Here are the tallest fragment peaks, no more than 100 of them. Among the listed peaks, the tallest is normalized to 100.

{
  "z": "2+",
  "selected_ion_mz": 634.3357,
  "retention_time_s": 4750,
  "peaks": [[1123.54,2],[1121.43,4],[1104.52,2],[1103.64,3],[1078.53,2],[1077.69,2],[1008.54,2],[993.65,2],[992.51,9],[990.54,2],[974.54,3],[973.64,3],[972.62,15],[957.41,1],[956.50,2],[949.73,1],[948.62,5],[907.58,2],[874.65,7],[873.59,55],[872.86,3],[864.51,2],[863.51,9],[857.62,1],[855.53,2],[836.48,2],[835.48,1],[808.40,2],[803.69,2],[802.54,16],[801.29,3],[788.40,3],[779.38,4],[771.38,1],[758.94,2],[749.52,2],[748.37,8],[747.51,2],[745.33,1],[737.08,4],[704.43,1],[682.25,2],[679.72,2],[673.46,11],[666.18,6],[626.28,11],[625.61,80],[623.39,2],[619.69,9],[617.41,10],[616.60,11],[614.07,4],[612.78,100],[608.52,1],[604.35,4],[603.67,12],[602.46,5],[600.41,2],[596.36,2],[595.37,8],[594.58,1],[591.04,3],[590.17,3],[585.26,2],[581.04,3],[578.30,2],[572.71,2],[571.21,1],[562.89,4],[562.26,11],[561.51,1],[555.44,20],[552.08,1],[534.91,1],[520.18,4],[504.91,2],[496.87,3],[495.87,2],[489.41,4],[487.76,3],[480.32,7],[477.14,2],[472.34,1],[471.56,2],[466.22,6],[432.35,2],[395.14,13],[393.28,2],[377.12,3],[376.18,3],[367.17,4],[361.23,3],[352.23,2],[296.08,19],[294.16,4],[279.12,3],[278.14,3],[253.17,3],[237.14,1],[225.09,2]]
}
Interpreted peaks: b2-H2O 278.14, b2 296.08, y3 361.23, a3 367.17, b3-H2O 377.12, b3 395.14, b4 466.22, y4 489.41, y10^2 555.44, b5 595.37, b5 isotope 596.36, y5 602.46, precursor-H2O^2 625.61, precursor-NH3^2 626.28, y6 673.46, b7 779.38, y7 802.54, y7 isotope 803.69, y8 873.59, y8 isotope 874.65, y9 972.62, y9 isotope 973.64, b10-H2O 1103.64
Putative IDs: {"(+43.01)-DHVAEALQTLK": "80%", "none of these": "20%"}
Measured neutral mass: 1266.657 Da

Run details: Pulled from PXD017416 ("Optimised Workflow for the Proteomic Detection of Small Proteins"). Sample organism: Bacillus subtilis subsp. subtilis str. 168. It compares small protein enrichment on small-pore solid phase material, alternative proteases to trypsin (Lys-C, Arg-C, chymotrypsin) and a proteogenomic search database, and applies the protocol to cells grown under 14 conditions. Conditions of this sample: strain: 168 trp+; material: cells; extract: Lys-C digest; method: LTQ Orbitrap Elite, CID. enzyme=trypsin. Method used for fragmentation: CID. Low-resolution MS/MS; allow 0.5 m/z on fragment masses.